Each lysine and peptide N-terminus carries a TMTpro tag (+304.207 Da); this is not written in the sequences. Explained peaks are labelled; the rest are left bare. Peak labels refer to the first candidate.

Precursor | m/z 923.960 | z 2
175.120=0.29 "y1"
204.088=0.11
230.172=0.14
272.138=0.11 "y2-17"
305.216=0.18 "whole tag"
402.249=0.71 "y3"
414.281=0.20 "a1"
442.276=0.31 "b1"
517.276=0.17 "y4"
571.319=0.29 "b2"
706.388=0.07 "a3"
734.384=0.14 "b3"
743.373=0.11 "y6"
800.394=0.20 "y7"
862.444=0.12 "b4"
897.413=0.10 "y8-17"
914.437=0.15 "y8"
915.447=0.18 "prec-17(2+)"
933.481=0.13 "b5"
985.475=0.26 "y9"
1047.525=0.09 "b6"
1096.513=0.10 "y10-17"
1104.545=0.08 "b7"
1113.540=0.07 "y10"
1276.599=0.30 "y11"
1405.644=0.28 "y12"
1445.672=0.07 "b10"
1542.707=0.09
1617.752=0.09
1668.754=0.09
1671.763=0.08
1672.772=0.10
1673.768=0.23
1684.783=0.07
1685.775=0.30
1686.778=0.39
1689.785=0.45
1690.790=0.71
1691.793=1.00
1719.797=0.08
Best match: HEYQANGPEDLNR - 99%
Elemental formula: C72[13C]7H120N22[15N]2O27 | Monoisotopic mass: 1845.8930 Da | Explained intensity: 55% | Protein's organism: Mus musculus | Residues the ladder does not order: P8-E9, L11-N12

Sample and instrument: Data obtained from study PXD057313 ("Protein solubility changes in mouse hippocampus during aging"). The sample originates from Mus musculus. The sample: run type: fraction series; material: hippocampus; fraction: 14. Enzyme used for proteolysis: trypsin. Instrument used: Orbitrap Exploris 480. Fragmentation used: HCD.